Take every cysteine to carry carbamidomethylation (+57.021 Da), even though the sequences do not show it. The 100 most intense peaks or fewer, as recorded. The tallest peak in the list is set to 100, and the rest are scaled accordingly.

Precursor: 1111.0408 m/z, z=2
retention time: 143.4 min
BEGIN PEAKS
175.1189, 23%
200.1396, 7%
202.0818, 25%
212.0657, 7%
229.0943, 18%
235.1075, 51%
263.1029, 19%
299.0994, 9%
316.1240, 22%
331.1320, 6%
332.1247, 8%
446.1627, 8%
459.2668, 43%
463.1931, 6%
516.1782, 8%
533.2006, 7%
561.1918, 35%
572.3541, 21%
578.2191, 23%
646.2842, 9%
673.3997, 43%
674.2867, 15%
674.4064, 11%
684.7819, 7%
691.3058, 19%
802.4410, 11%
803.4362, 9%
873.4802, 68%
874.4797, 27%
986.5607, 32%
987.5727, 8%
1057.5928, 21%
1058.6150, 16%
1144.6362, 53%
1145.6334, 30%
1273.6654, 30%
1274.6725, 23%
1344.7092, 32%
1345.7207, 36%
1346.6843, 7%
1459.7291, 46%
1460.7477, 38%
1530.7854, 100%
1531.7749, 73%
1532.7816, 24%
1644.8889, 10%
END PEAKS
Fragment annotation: y1 175.1189; y4 459.2668; y5 572.3541; y6 673.3997; y7 802.4410; y8 873.4802; y9 986.5607; y10 1057.5928; y11 1144.6362; y12 1273.6654; y13 1344.7092; y14 1459.7291; y15 1530.7854; b2 263.1029; b5 578.2191; b6 691.3058; b3-H2O 332.1247; b4-H2O 446.1627; b5-NH3 561.1918; b6-NH3 674.2867; a2 235.1075; internal SN 202.0818; internal NN 229.0943; internal SNN 316.1240; internal FSNN 463.1931; y6 isotope 674.4064; y8 isotope 874.4797; y9 isotope 987.5727; y11 isotope 1145.6334; y12 isotope 1274.6725; y13 isotope 1345.7207
Candidate: DFSNNIADAESAIAETIGNLR
P(correct): 99%
Competing matches: none
PTMs: none; Elemental formula: C93H149N27O36; Share of listed intensity explained: 79%; Cleavages seen: 15 of 20; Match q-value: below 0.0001; Neutral mass: 2220.067 Da

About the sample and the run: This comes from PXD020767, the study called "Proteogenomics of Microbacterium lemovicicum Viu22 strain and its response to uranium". Sampled organism(s): Microbacterium sp. LEw-1055. Sample details: strain: Viu22. Digestion enzyme: trypsin. Acquisition instrument: Q Exactive HF.